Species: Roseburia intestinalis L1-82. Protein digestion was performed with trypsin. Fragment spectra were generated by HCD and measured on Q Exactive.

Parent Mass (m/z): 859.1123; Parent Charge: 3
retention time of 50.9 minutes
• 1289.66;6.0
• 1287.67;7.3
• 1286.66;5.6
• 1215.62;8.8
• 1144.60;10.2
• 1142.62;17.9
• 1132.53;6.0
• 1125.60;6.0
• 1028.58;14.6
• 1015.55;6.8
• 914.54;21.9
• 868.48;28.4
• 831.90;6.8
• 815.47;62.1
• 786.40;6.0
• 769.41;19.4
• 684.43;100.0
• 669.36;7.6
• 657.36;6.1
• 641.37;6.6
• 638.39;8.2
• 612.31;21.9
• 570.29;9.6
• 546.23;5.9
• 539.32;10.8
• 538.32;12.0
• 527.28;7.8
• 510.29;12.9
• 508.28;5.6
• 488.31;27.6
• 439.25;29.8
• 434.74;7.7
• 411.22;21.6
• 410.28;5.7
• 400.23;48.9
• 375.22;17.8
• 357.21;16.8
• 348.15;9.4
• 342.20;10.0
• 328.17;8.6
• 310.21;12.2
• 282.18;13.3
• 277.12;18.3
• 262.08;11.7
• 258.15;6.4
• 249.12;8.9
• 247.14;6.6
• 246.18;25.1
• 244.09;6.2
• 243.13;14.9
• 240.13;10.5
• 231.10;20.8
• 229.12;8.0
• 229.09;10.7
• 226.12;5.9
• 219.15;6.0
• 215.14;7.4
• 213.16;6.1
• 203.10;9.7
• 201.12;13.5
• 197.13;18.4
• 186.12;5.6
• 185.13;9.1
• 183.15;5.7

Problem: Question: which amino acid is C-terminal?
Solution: K (lysine).

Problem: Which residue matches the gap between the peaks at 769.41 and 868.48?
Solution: The peaks are 99.07 apart, matching valine (V) with residue mass 99.07.

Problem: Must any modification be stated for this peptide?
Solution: Yes, it has oxidation on M13.

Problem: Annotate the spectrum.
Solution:
y2: 246.18
y3: 375.22
y4: 488.31
y6: 684.43
y7: 815.47
y8: 914.54
y9: 1028.58
y10: 1142.62
y11: 1289.66
b2: 231.10
b5: 527.28
b7: 769.41
b8: 868.48
b8(2+): 434.74
b9: 1015.55
b9(2+): 508.28
b11: 1215.62
b12: 1286.66
y3-H2O: 357.21
y10-NH3: 1125.60
a2: 203.10
AL internal: 185.13
PV internal: 197.13
EV-CO internal: 201.12
VL internal: 213.16
LE-CO internal: 215.14
VF-CO internal: 219.15
NN internal: 229.09
EV internal: 229.12
EK-H2O internal: 240.13
LE internal: 243.13
VF internal: 247.14
FE-CO internal: 249.12
EK internal: 258.15
M(ox)N internal: 262.08
FE internal: 277.12
PAL internal: 282.18
PVL internal: 310.21
LEV internal: 342.20
FEA internal: 348.15
KPAL internal: 410.28
PALE internal: 411.22
PVLE internal: 439.25
PALEV internal: 510.29
PVLEV internal: 538.32
PALEVF internal: 657.36
b12+i: 1287.67

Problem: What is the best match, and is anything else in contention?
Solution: TEKPALEVFEAAM(ox)NNVMPVLEVK
Assignment confidence: 0.99
Lower-ranked matches: none found

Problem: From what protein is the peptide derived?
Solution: Small ribosomal subunit protein uS7 (rpsG, C7GG89), residues 61 to 83.

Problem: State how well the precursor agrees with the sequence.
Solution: Error in ppm: +3.0 (calculated m/z 859.1097).

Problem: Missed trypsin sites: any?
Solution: None present.